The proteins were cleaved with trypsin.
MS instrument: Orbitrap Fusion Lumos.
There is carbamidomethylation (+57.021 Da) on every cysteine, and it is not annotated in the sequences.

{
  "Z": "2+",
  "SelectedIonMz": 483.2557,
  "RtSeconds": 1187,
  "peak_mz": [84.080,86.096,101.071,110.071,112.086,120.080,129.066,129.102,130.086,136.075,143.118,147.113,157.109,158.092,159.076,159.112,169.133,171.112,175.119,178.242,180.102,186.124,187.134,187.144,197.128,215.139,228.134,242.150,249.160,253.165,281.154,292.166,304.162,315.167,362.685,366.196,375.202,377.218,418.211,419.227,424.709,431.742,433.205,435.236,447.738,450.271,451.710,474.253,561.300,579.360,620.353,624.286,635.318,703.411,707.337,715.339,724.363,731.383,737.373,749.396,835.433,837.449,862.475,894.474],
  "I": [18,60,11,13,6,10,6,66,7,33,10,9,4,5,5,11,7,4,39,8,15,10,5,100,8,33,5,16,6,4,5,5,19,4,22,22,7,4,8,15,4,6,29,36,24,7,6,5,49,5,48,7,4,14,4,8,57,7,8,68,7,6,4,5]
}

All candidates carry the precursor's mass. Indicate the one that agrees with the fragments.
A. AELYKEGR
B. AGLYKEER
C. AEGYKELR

B - AGLYKEER.

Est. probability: 99%
Annotated peaks:
ion	m/z
y1	175.119
y2	304.162
y3	433.205
y4	561.300
y4^2	281.154
y5	724.363
y5^2	362.685
y6	837.449
y6^2	419.227
y7	894.474
y7^2	447.738
b2	129.066
b3	242.150
y1-H2O	157.109
y1-NH3	158.092
y5-NH3	707.337
a2	101.071
p-H2O^2	474.253
imm K-NH3	84.080
imm L/I	86.096
imm R-NH3	112.086
imm Y	136.075